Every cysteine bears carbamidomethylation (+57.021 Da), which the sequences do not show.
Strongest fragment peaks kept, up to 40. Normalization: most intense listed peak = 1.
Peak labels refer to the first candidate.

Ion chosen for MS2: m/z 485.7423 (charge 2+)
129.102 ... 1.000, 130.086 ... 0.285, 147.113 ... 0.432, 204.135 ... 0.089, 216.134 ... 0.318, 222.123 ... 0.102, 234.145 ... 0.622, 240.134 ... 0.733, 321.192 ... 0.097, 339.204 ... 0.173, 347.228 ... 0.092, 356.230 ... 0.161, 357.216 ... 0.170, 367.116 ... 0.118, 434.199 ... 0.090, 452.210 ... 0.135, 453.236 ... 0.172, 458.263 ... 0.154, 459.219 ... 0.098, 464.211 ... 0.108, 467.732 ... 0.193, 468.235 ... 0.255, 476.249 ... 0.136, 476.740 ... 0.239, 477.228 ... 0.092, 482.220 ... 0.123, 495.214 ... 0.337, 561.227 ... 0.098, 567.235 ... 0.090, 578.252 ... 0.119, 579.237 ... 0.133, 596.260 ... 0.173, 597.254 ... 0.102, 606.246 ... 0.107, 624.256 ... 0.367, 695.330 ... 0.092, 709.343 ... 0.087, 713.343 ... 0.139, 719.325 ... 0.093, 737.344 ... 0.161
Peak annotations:
147.113 y1
234.145 y2
347.228 y3
713.343 y6
357.216 b3
624.256 b5
737.344 b6
129.102 y1-H2O
130.086 y1-NH3
216.134 y2-H2O
482.220 y4-H2O
596.260 y5-H2O
597.254 y5-NH3
695.330 y6-H2O
240.134 b2-H2O
339.204 b3-H2O
606.246 b5-H2O
719.325 b6-H2O
709.343 a6
476.740 parent-H2O 2+
477.228 parent-NH3 2+
367.116 internal VNE[+23.9581]
495.214 internal KVNE[+23.9581]
Rank 1: EKVNELSK + an aluminium ion in place of three protons (+23.958 Da) (site open)
Certainty: fairly high, 90%
Observed mass: 969.470 Da

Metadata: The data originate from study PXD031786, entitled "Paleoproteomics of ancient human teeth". The sample was taken from Homo sapiens. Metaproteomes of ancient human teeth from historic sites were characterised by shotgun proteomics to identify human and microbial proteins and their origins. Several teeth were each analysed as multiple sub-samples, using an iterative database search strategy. Experimental condition: material: ancient tooth. The peptides come from proteins digested with trypsin. Measured on Orbitrap Exploris 480.